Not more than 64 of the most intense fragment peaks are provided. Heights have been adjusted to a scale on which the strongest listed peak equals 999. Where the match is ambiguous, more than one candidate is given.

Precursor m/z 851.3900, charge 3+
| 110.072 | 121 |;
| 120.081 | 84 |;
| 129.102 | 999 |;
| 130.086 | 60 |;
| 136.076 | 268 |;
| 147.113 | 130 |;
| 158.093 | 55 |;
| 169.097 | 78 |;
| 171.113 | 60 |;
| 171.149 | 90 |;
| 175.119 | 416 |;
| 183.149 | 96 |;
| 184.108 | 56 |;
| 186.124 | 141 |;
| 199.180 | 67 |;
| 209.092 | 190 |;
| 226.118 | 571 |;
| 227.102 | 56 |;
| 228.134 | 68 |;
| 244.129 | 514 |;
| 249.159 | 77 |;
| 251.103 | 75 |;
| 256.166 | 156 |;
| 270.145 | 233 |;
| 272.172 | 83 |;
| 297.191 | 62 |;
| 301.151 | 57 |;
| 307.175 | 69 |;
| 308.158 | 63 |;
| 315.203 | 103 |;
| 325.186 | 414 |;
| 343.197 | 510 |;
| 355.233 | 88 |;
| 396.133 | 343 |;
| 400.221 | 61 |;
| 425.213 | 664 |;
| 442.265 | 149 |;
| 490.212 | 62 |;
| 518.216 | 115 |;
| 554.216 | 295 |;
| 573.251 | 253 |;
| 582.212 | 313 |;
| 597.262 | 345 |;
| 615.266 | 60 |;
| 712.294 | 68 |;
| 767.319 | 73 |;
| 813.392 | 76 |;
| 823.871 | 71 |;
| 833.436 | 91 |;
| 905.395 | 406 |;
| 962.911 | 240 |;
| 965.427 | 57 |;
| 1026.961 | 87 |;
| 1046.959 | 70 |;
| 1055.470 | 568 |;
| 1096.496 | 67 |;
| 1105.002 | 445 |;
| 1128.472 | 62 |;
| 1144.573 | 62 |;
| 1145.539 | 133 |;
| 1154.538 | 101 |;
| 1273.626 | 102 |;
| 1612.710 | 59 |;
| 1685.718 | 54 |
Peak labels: 175.12 = y1 +R, 425.21 = y3 +SY, 597.26 = y5 +GD, 712.29 = y6 +D, 573.25 = y9++ +YNR, 767.32 = y12++ +LC(cam)D, 823.87 = y13++ +L, 905.40 = y14++ +Y, 962.91 = y15++ +D, 1026.96 = y16++ +K, 1055.47 = y17++ +G, 1105.00 = y18++ +V, 1154.54 = y19++ +V, 244.13 = b2 +DK, 343.20 = b3 +V, 442.27 = b4 +V, 158.09 = y1-NH3, 1128.47 = y9-NH3, 1046.96 = y17-NH3++, 1096.50 = y18-NH3++, 1145.54 = y19-H2O++, 226.12 = b2-H2O, 227.10 = b2-NH3, 325.19 = b3-H2O, 315.20 = a3, 186.12 = int. GK, 251.10 = int. SY, 256.17 = int. VVG, 301.15 = int. GKD, 400.22 = int. VGKD, 136.08 = imm Y
Proposed sequence: DKVVGKDYLLC(cam)DYNRDGDSYR via the M+1 peak (high)
Elemental formula: C109H167N31O38S | Bonds covered: 13 of 20 | Source protein: F-actin-capping protein subunit beta (CAPZB, P47756) | Residues: 52-72 | Protein's organism: Homo sapiens | Stretches of unproven order: D1-K2, L10-D12, Y13-R15, G17-D18, S19-Y20

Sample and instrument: Sample organism: Homo sapiens. Recorded for this sample: strain: ZR-75-1; material: cultured breast cancer cells; health: breast carcinoma cell line; method: label-free LC-MS/MS, Q Exactive. The sample was digested using trypsin. The technique used to fragment the peptides was HCD.